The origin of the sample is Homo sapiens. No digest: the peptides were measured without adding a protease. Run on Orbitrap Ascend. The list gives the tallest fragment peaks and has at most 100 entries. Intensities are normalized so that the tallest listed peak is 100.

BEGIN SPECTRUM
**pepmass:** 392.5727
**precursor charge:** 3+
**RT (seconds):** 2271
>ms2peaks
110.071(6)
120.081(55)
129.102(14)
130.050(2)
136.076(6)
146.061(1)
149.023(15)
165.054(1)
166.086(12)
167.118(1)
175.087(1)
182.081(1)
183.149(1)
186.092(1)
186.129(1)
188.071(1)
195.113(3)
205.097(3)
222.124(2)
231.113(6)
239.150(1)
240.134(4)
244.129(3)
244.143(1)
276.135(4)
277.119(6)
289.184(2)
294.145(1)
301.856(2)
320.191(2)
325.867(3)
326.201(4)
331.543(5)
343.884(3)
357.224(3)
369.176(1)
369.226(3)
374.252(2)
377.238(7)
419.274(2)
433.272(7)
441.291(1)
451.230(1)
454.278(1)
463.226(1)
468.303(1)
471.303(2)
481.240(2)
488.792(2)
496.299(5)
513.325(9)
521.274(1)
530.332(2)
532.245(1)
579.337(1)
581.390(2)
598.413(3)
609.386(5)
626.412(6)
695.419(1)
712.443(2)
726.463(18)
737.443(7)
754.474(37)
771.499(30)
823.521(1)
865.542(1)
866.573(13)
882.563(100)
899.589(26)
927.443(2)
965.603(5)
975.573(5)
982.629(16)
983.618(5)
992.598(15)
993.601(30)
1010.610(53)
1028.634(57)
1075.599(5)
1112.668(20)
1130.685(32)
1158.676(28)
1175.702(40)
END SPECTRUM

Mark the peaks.
166.086 = y1 +F | 294.145 = y2 +Q | 244.143 = b2 +RS | 357.224 = b3 +L | 513.325 = b4 +R | 626.412 = b5 +L | 754.474 = b6 +Q | 882.563 = b7 +K | 276.135 = y2-H2O | 277.119 = y2-NH3 | 496.299 = b4-NH3 | 609.386 = b5-NH3 | 737.443 = b6-NH3 | 369.226 = b6-NH3++ | 865.542 = b7-NH3 | 433.272 = b7-NH3++ | 993.601 = b8-NH3 | 598.413 = a5 | 1175.702 = prec | 120.081 = immonium F

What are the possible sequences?
RSLRLQKQF
How sure: almost certain

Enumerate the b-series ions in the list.
b2, b3, b4, b5, b6 and b7.

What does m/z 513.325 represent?
mz=513.325; ion=b4; description=the first 4 residues (RSLR), charge 1+

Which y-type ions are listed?
y1 and y2.

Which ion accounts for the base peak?
The peak at m/z 882.563 is assigned to b7, which represents the first 7 residues (RSLRLQK), charge 1+.